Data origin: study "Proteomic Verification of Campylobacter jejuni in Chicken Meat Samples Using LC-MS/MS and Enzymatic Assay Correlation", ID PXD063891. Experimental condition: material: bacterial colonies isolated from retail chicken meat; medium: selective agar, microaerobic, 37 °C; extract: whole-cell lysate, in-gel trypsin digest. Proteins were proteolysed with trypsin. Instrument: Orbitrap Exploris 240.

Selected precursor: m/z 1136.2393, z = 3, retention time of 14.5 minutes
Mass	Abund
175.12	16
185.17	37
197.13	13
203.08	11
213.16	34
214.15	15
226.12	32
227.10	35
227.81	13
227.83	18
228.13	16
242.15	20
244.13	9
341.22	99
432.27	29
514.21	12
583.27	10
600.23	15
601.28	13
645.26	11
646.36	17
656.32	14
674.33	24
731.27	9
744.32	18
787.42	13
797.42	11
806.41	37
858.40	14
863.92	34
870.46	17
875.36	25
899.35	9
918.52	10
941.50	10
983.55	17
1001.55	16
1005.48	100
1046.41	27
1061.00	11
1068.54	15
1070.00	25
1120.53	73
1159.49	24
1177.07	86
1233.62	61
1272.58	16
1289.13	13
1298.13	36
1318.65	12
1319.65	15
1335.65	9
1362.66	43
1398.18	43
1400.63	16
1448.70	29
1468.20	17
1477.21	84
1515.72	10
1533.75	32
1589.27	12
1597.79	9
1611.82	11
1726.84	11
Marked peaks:
175.12  y1
432.27  y3
646.36  y5
1611.82  y13
806.41  y13²⁺
1726.84  y14
863.92  y14²⁺
1005.48  y17²⁺
1070.00  y18²⁺
1120.53  y19²⁺
1177.07  y20²⁺
1233.62  y21²⁺
1298.13  y22²⁺
1362.66  y23²⁺
1398.18  y24²⁺
1448.70  y25²⁺
1477.21  y26²⁺
1533.75  y27²⁺
1597.79  y28²⁺
213.16  b2
341.22  b3
941.50  b9
1318.65  y11-NH3
1061.00  y18-H2O²⁺
1289.13  y22-H2O²⁺
1468.20  y26-H2O²⁺
1589.27  y28-NH3²⁺
185.17  a2
214.15  int. QI-CO
227.10  int. EP
228.13  int. VQ
242.15  int. QI
1319.65  y11-NH3 M+1
ID: IVQIGTAEEILTEPADDYIAEFVQDVDRTR
Confidence in the match: firm
Other possibilities: none in contention
PTMs: none
Theoretical neutral mass: 3405.6940 Da
Error: +0.6 ppm
Matched intensity: 71%
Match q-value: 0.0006
Precursor neutral mass: 3405.696 Da